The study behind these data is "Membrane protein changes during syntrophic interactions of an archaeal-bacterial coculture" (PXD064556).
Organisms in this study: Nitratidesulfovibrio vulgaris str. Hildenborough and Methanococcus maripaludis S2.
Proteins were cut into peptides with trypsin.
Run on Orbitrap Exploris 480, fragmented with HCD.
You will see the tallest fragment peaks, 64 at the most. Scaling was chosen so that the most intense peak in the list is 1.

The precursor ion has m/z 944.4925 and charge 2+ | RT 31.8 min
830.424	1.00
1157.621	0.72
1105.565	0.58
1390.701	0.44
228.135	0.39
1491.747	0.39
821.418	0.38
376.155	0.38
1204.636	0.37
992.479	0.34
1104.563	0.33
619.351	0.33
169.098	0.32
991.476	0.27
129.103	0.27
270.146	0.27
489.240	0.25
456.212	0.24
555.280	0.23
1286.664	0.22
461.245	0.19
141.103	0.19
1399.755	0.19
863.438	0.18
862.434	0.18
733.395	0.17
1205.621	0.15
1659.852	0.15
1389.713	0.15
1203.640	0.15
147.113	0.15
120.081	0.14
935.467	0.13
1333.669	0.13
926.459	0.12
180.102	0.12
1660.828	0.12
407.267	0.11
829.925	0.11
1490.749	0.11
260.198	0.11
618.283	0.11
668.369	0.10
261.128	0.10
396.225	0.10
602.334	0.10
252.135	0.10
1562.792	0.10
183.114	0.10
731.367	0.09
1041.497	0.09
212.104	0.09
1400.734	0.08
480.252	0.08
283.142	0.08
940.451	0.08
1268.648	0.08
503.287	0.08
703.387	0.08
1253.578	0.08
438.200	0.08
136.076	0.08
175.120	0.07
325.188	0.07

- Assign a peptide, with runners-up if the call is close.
  LM[Oxidation]DILEPTQQTVDALGK [very strong]

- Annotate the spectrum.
  147.113: y(1) +K, 503.287: y(5), 1157.621: y(11), 1286.664: y(12) +E, 1399.755: y(13) +L, 261.128: b(2) +LM[Oxidation], 376.155: b(3) +D, 489.240: b(4) +I, 731.367: b(6) +LE, 129.103: y(1)-H2O, 1268.648: y(12)-H2O, 461.245: a(4), 456.212: int EPTQ
Looks chimeric with: LNPATGEVLEENPDFLK/2 at m/z 943.48, with 228.135: b(2), 260.198: y(2), 325.188: b(3), 396.225: b(4), 407.267: y(3), 619.351: y(5), 733.395: y(6), 862.434: y(7), 991.476: y(8), 1104.563: y(9), 1490.749: y(13)